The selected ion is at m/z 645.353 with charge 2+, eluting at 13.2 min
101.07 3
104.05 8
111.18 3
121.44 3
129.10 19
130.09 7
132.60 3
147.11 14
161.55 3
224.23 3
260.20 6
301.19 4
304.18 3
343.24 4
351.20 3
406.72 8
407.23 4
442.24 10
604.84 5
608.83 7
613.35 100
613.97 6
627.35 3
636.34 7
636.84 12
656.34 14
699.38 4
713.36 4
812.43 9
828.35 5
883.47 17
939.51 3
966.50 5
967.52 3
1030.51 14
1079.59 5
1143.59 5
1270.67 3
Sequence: RLSSPDGVAM[+15.9949]IK
How sure: confident, 99%
Other contenders: none
Matched intensity: 78% | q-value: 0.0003 | Precursor neutral mass: 1288.691 Da | Order taken from the database: R1-D6
Fragment ions: 104.05 is imm M; 129.10 is y1-H2O; 130.09 is y1-NH3; 147.11 is y1; 260.20 is y2; 406.72 is b8++; 407.23 is y3; 442.24 is b9++; 613.35 is precursor-CH4SO++; 636.34 is precursor-H2O++; 636.84 is precursor-NH3++; 656.34 is b6; 713.36 is b7; 812.43 is b8; 883.47 is b9; 1030.51 is b10; 1079.59 is b11-CH4SO; 1143.59 is b11

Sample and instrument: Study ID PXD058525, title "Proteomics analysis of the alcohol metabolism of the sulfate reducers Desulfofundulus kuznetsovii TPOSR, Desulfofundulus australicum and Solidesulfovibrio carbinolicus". Sample details: material: cells; genotype: wild type; treatment: electron donor: ethanol; dose: 20 mM; medium: sulfate basal medium with cobalt and vitamin B12; time: mid-exponential phase. Digested with trypsin. Run on Orbitrap Exploris 480, fragmented with HCD.